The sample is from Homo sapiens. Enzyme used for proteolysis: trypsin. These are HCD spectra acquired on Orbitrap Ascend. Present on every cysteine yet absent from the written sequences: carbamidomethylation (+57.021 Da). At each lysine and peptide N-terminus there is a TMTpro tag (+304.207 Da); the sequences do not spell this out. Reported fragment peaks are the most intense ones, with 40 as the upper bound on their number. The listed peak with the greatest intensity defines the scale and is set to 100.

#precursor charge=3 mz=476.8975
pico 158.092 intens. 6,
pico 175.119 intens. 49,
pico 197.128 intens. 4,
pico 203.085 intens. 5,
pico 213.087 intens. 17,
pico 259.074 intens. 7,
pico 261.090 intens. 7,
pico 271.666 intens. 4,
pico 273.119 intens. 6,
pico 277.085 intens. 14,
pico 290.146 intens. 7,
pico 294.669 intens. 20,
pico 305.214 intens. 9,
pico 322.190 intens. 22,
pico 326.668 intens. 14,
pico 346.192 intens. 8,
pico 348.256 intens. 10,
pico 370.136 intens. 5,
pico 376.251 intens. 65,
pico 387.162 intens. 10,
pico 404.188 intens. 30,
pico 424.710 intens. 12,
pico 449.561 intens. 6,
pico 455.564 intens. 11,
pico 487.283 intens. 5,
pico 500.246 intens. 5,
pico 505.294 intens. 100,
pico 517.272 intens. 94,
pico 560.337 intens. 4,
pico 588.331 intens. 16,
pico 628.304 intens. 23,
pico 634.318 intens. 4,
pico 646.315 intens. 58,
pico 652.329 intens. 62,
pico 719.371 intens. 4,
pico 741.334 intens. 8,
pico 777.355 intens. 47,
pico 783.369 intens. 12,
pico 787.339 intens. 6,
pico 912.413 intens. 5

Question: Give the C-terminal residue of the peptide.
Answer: R (arginine).

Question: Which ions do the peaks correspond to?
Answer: y1-NH3 (158.092) | y1 (175.119) | int EM[+15.9949]-H2O (259.074) | int ME (261.090) | y2-NH3 (273.119) | int EM[+15.9949] (277.085) | y2 (290.146) | whole tag (305.214) | a1 (348.256) | b1 (376.251) | y3-NH3 (387.162) | y3 (404.188) | parent-CH4SO³⁺ (455.564) | b2-H2O (487.283) | y4-NH3 (500.246) | b2 (505.294) | y4 (517.272) | b3-CH4SO (588.331) | y5-H2O (628.304) | b3-H2O (634.318) | y5 (646.315) | b3 (652.329) | b4-CH4SO (719.371) | y6 (777.355) | b4 (783.369) | b5 (912.413)

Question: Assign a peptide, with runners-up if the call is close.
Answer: {"AEM[+15.9949]MELNDR": "99%"}

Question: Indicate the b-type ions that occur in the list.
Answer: b1, b2, b3, b4 and b5.

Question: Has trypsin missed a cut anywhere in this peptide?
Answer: Missed sites: 0.

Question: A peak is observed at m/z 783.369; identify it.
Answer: m/z 783.369, ion b4, the first 4 residues (AEMM), charge 1+.